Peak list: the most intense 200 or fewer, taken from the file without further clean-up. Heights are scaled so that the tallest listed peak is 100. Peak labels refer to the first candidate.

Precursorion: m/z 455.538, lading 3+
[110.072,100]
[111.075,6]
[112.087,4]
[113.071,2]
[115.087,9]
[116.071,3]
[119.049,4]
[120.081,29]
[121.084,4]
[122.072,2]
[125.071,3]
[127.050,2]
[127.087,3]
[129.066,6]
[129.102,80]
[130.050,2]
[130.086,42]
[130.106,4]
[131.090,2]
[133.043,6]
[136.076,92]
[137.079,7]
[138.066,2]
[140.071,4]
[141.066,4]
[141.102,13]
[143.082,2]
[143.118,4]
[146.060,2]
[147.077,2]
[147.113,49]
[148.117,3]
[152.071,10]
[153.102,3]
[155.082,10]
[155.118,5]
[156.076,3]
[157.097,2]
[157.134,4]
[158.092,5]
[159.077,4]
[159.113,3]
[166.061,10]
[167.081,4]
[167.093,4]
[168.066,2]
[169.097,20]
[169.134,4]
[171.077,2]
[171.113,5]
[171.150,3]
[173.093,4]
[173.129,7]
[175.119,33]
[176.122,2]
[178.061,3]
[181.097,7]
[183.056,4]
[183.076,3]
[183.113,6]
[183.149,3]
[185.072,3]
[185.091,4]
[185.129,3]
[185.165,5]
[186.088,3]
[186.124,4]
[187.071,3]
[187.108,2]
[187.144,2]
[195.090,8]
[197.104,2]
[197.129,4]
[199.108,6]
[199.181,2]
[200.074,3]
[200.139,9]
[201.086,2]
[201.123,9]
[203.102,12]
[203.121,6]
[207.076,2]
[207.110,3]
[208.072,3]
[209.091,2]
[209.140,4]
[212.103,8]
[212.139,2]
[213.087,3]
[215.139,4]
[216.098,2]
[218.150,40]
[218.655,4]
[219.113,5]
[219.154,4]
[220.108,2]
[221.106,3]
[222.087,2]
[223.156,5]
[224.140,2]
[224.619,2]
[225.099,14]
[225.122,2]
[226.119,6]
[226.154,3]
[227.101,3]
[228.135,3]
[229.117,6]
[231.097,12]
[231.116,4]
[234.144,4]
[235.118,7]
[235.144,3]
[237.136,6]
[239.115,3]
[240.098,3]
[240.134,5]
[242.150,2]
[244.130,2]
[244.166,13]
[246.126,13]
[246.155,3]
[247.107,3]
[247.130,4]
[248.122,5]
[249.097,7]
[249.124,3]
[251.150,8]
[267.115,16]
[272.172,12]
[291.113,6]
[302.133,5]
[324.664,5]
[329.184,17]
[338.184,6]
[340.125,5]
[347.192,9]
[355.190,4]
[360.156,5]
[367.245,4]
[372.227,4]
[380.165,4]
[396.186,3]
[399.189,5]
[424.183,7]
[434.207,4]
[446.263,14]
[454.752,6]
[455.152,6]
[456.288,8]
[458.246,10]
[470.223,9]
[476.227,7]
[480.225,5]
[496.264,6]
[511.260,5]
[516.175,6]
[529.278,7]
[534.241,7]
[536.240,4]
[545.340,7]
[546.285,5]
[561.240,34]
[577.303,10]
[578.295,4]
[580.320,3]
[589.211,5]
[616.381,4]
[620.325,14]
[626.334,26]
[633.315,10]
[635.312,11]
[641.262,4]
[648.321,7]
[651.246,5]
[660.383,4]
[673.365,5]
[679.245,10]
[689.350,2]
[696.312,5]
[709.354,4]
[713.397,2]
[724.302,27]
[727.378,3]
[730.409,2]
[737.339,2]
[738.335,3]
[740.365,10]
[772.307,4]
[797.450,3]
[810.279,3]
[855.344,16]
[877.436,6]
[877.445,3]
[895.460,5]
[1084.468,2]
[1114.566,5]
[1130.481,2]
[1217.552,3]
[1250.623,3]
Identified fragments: Imm-H 110.07, Imm-H iso1 111.08, y1-H2O 129.10, y1-NH3 130.09, y1-H2O iso1 130.11, y1-NH3 iso1 131.09, Imm-Y 136.08, Imm-Y iso1 137.08, y1 147.11, y1 iso1 148.12, b2-CH4SO 181.10, y2-H2O 200.14, y2-NH3 201.12, y2 218.15, y2 iso1 219.15, y3-H2O 329.18, y3 347.19, internal MVE 360.16, b4-CH4SO 424.18, precursor-CH4SO 3+ 434.21, y4 446.26, b5-CH4SO 561.24, y5 577.30, b6-CH4SO 724.30, y6 740.37, internal PNEHYM 772.31, b7-CH4SO 855.34, y10 1217.55
Best hit: M(ox)PNEHYMVEAK
Assignment confidence: 0.99
Close rivals: -
PTMs: oxidation on M1 | Molecular formula: C58H89N15O19S2 | Explained intensity: 40% | Bonds covered: 7 of 10 | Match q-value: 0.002 | Neutral mass: 1363.592 Da

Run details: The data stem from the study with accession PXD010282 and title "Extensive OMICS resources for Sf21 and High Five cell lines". The study covers Spodoptera frugiperda and Trichoplusia ni. Sample details: strain: Sf21; material: cells; extract: tryptic peptides, high pH reversed-phase prefractionated; method: MaxQuant Andromeda peak list, HCD FTMS. The protein sample was treated with trypsin for digestion. Multiply charged fragments may be listed at their singly charged m/z, since the data were charge-deconvoluted.